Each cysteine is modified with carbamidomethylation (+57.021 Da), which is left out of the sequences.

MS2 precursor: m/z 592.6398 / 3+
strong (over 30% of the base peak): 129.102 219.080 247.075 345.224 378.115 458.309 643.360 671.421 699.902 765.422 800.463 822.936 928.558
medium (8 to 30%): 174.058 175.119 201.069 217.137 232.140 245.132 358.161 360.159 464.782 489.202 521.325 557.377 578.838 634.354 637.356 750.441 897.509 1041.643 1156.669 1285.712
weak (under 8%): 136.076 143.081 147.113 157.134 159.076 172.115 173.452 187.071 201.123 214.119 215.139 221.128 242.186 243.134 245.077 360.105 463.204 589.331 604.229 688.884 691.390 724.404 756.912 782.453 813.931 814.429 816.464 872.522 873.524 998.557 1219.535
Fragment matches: 175.119 y1, 232.140 y2, 345.224 y3, 458.309 y4, 557.377 y5, 671.421 y6, 800.463 y7, 928.558 y8, 464.782 y8^2, 1041.643 y9, 521.325 y9^2, 1156.669 y10, 578.838 y10^2, 1285.712 y11, 643.360 y11^2, 699.902 y12^2, 765.422 y13^2, 822.936 y14^2, 247.075 b2, 378.115 b3, 1219.535 b10, 782.453 y7-H2O, 634.354 y11-H2O^2, 691.390 y12-NH3^2, 756.912 y13-NH3^2, 813.931 y14-H2O^2, 814.429 y14-NH3^2, 360.105 b3-H2O, 219.080 a2, 214.119 int NV, 215.139 int LE-CO, 217.137 int ML-CO, 242.186 int LK, 243.134 int LE, 245.077 int ED, 245.132 int ML, 358.161 int LED, 360.159 int DML, 489.202 int DMLE
Assignment: MDMLEDLKENVILGR
Confidence in the match: almost certain, 99%
Modifications: none
Theoretical neutral mass: 1774.8957 Da
Precursor error: +1.0 ppm
Explained intensity: 83%
Backbone bonds with an ion: 14 of 14
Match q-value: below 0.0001
Protein: DNA-directed RNA polymerase subunit beta' (rpoC, A0AA86AKX5)
Order taken from the database: none
Further peaks fit a co-eluting peptide: GETFLTFLEK, 2+, precursor 592.81. Ions: 147.113 y1, 187.071 b2, 637.356 y5, 750.441 y6, 897.509 y7, 998.557 y8

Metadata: Species in the dataset: Sulfurospirillum multivorans and Sulfurospirillum cavolei NBRC 109482. Sample details: material: cells; extract: crude extract, short SDS gel cleanup. The sample was digested using trypsin. MS/MS on Orbitrap Fusion, fragmentation by HCD.